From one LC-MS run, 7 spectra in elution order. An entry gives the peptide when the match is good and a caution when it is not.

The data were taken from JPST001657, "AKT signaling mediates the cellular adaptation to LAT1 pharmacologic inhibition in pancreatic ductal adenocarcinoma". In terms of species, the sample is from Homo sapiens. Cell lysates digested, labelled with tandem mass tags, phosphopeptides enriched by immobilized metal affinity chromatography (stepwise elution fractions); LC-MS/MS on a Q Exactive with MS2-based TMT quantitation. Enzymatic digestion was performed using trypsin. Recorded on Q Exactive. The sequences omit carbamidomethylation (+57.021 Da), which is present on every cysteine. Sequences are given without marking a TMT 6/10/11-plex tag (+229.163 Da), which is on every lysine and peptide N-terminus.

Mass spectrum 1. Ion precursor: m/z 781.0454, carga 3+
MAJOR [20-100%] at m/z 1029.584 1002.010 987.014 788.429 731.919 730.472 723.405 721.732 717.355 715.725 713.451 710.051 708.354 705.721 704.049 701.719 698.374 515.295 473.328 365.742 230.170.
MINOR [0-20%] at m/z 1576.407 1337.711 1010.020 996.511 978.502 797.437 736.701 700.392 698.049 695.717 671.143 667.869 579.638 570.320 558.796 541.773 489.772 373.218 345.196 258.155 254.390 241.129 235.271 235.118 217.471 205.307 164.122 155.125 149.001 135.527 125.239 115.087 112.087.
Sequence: DRS[+79.9663]PHRSS[+79.9663]PSDTRPK, probability 0.45 or DRSPHRS[+79.9663]S[+79.9663]PSDTRPK, probability 0.30 or DRS[+79.9663]PHRS[+79.9663]SPSDTRPK, probability 0.15
Positional isomers that this scan does not fully resolve.
Measured neutral mass: 2340.114 Da
Fragment ions for the leading candidate: 112.09 -> immonium R-NH3; 230.17 -> whole tag; 345.20 -> b1; 365.74 -> y4++; 473.33 -> y2; 515.30 -> y7++; 570.32 -> b3-H3PO4; 713.45 -> y4-NH3; 730.47 -> y4; 788.43 -> y12-H3PO4++; 1029.58 -> y7

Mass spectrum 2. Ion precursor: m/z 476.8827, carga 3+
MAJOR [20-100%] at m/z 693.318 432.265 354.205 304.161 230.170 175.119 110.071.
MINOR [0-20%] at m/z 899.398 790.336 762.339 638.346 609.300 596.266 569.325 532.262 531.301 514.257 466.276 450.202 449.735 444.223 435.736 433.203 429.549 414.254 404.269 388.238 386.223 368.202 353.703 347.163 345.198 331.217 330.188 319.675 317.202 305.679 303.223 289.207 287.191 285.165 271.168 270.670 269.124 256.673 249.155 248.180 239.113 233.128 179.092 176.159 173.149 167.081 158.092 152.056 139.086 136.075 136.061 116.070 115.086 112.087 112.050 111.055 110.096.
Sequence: TTHS[+79.9663]PYEER, probability 0.99
Molecular formula: C55[13C]4H91N15[15N]O23P
Monoisotopic mass: 1427.6285 Da
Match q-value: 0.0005
Measured neutral mass: 1427.626 Da
Fragment ions: 110.07 -> immonium H; 112.09 -> immonium R-NH3; 136.08 -> immonium Y; 158.09 -> y1-NH3; 175.12 -> y1; 230.17 -> whole tag; 239.11 -> int. TH; 285.17 -> b3++; 303.22 -> a1; 304.16 -> y2; 319.68 -> b4-H3PO4++; 331.22 -> b1; 347.16 -> y5++; 368.20 -> b5-H3PO4++; 404.27 -> a2; 414.25 -> b2-H2O; 432.27 -> b2; 433.20 -> y3; 444.22 -> prec-H3PO4+++; 449.74 -> b6-H3PO4++; 450.20 -> y7-H3PO4++; 514.26 -> b7-H3PO4++; 569.33 -> b3; 596.27 -> y4; 638.35 -> b4-H3PO4; 693.32 -> y5; 762.34 -> y6-H3PO4; 899.40 -> y7-H3PO4

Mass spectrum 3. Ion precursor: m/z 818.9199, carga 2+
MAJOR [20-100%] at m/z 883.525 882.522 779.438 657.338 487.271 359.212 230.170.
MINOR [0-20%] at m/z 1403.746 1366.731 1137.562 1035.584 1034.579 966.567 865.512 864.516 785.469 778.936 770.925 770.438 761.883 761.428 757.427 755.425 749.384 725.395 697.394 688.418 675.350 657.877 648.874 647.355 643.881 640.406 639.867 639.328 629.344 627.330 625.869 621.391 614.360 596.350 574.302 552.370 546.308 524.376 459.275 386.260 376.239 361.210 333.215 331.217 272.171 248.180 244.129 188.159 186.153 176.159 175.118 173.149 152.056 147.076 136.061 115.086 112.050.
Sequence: EQST[+79.9663]PPKSPQ, probability 0.98
Molecular formula: C62[13C]8H116N15[15N]2O25P
Monoisotopic mass: 1635.8275 Da
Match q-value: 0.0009
Measured neutral mass: 1635.825 Da
Fragment ions: 147.08 -> y1; 230.17 -> whole tag; 244.13 -> y2; 331.22 -> a1; 359.21 -> b1; 459.28 -> a2; 487.27 -> b2; 546.31 -> a3; 552.37 -> int. PPK; 574.30 -> b3; 657.34 -> b4-H3PO4; 688.42 -> y4; 785.47 -> y5; 864.52 -> y6-H2O; 882.52 -> y6

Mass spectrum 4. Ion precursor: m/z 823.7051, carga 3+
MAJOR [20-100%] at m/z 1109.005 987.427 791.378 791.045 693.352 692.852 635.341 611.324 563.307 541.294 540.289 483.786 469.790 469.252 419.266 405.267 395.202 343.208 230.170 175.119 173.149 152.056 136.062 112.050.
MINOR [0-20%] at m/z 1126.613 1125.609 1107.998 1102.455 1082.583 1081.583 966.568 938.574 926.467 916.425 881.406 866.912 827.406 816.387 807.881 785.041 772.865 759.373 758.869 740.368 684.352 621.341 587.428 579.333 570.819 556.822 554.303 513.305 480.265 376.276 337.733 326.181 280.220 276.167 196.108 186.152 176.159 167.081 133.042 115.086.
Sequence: KSYESSEDCSEAAGS[+79.9663]PAR, probability 0.99
Molecular formula: C92[13C]8H160N25[15N]2O41PS
Monoisotopic mass: 2468.0932 Da
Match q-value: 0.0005
Measured neutral mass: 2468.093 Da
Fragment ions: 133.04 -> immonium C(cam); 175.12 -> y1; 230.17 -> whole tag; 326.18 -> y3-NH3; 337.73 -> b2++; 343.21 -> y3; 419.27 -> b3++; 469.25 -> y5-H3PO4; 483.79 -> b4++; 540.29 -> y6-H3PO4; 570.82 -> b6++; 587.43 -> b1; 611.32 -> y7-H3PO4; 635.34 -> b7++; 692.85 -> b8++; 693.35 -> b8++ isotope; 740.37 -> y8-H3PO4; 772.87 -> b9++; 791.05 -> prec-H3PO4+++; 791.38 -> prec-H3PO4+++ isotope; 807.88 -> b10-NH3++; 816.39 -> b10++; 827.41 -> y9-H3PO4; 916.43 -> b12++; 938.57 -> a4; 966.57 -> b4; 987.43 -> y10-H3PO4; 1102.46 -> y11-H3PO4

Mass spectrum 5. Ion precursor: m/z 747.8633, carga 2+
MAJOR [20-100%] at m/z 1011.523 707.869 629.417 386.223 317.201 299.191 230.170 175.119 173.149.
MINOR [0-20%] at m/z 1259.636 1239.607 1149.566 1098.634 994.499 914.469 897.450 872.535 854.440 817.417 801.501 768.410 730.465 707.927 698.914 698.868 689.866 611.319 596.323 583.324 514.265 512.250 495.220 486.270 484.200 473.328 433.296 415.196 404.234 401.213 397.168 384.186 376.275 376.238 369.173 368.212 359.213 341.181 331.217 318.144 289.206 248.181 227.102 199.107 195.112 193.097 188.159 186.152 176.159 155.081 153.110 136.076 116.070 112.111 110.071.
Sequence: SS[+79.9663]PPPGYVPER, probability 0.60 or S[+79.9663]SPPPGYVPER, probability 0.40
Positional isomers that this scan does not fully resolve.
Measured neutral mass: 1493.712 Da
Fragment ions for the leading candidate: 136.08 -> immonium Y; 175.12 -> y1; 230.17 -> whole tag; 289.21 -> a1; 317.20 -> b1; 318.14 -> int. PGY; 384.19 -> y3-NH3; 386.22 -> b2-H3PO4; 401.21 -> y3; 415.20 -> int. PPGY; 484.20 -> b2; 512.25 -> int. PPPGY; 514.27 -> int. PPGYV; 611.32 -> int. PPPGYV; 698.87 -> prec-H3PO4++; 817.42 -> y7; 914.47 -> y8; 994.50 -> y9-NH3; 1011.52 -> y9

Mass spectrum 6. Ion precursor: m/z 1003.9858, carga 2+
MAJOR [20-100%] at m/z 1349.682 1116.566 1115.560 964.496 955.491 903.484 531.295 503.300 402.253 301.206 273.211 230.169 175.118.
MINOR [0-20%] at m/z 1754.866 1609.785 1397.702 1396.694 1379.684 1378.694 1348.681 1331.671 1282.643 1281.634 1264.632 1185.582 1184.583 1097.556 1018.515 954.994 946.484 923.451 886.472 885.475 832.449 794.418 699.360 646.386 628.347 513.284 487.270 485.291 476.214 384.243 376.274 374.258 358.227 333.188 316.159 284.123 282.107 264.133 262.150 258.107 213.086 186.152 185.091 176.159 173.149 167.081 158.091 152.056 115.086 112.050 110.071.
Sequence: ATEPPS[+79.9663]PDAGELSLASR, probability 0.99
Molecular formula: C79[13C]4H137N21[15N]O33P
Monoisotopic mass: 2005.9561 Da
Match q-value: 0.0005
Measured neutral mass: 2005.957 Da
Fragment ions: 158.09 -> y1-NH3; 175.12 -> y1; 185.09 -> int. PD-CO; 213.09 -> int. PD; 230.17 -> whole tag; 258.11 -> int. AGE; 262.15 -> y2; 273.21 -> a1; 284.12 -> int. PDA; 301.21 -> b1; 316.16 -> y3-NH3; 333.19 -> y3; 374.26 -> a2; 384.24 -> b2-H2O; 402.25 -> b2; 503.30 -> a3; 513.28 -> b3-H2O; 531.30 -> b3; 628.35 -> b4; 646.39 -> y6; 794.42 -> b6-H3PO4; 832.45 -> y8; 885.48 -> y9-H2O; 886.47 -> y9-H2O isotope; 903.48 -> y9; 954.99 -> prec-H3PO4++; 1018.52 -> y10; 1097.56 -> y11-H2O; 1115.56 -> y11; 1116.57 -> y11 isotope; 1184.58 -> y12-H3PO4; 1281.63 -> y13-H3PO4; 1282.64 -> y13-H3PO4 isotope; 1378.69 -> y14-H3PO4

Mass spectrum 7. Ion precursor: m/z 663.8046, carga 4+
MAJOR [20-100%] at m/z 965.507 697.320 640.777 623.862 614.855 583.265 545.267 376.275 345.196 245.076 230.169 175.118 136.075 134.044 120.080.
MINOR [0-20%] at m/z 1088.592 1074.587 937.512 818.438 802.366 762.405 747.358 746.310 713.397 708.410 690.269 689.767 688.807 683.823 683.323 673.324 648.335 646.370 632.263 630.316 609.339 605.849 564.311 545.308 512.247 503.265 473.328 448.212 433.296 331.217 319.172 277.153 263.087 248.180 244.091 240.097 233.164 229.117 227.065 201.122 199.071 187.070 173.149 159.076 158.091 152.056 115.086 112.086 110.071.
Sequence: DPGMS[+79.9663]QSHNDLVFLEQPEGSR, probability 0.70 or DPGMSQS[+79.9663]HNDLVFLEQPEGSR, probability 0.30
Positional isomers that this scan does not fully resolve.
Measured neutral mass: 2651.189 Da
Fragment ions for the leading candidate: 110.07 -> immonium H; 112.09 -> immonium R-NH3; 120.08 -> immonium F; 158.09 -> y1-NH3; 175.12 -> y1; 230.17 -> whole tag; 319.17 -> y3; 345.20 -> b1; 448.21 -> y4; 545.27 -> y5; 583.27 -> b9-H3PO4++; 630.32 -> b4; 640.78 -> b10-H3PO4++; 673.32 -> y6; 689.77 -> b10++; 690.27 -> b10++ isotope; 697.32 -> b11-H3PO4++; 746.31 -> b11++; 802.37 -> y7